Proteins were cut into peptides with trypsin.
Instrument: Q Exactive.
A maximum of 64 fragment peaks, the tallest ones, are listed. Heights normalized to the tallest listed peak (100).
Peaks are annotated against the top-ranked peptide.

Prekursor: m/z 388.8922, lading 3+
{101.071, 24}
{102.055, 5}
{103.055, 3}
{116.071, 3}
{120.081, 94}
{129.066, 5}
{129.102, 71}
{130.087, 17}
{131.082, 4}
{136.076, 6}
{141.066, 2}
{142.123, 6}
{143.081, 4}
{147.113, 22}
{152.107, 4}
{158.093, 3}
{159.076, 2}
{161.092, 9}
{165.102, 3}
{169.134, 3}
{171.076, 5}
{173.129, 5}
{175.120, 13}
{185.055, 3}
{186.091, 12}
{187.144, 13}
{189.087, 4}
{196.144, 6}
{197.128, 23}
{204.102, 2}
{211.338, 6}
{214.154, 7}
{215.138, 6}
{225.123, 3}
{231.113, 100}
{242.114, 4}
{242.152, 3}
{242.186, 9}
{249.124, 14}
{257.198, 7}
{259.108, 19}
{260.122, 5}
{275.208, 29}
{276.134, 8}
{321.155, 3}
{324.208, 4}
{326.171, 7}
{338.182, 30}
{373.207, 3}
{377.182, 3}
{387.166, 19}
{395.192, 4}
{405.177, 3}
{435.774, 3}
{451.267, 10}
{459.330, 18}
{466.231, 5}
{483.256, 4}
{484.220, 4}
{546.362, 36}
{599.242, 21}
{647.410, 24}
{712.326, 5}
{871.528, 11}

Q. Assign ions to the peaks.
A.
y1 +K	147.113
y2 +K	275.208
y4 +AI	459.330
y5 +S	546.362
y6 +T	647.410
y6^2+	324.208
b3 +EFQ	405.177
y1-H2O	129.102
y1-NH3	130.087
y2-H2O	257.198
y8-NH3	871.528
y8-H2O^2+	435.774
b2-H2O	259.108
b3-H2O	387.166
a1	102.055
a2	249.124
a3	377.182
int TSA-H2O	242.114
int TSA	260.122
int LTSA	373.207
Q immonium	101.071
F immonium	120.081

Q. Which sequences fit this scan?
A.
1. EFQLTSAIKK (99%)

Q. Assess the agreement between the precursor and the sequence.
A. Computed m/z 388.8923, giving -0.2 ppm error.

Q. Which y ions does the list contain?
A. y1, y2, y4, y5 and y6.

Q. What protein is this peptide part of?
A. D-alanine--D-alanyl carrier protein ligase (dltA, P39581), residues 454 to 463.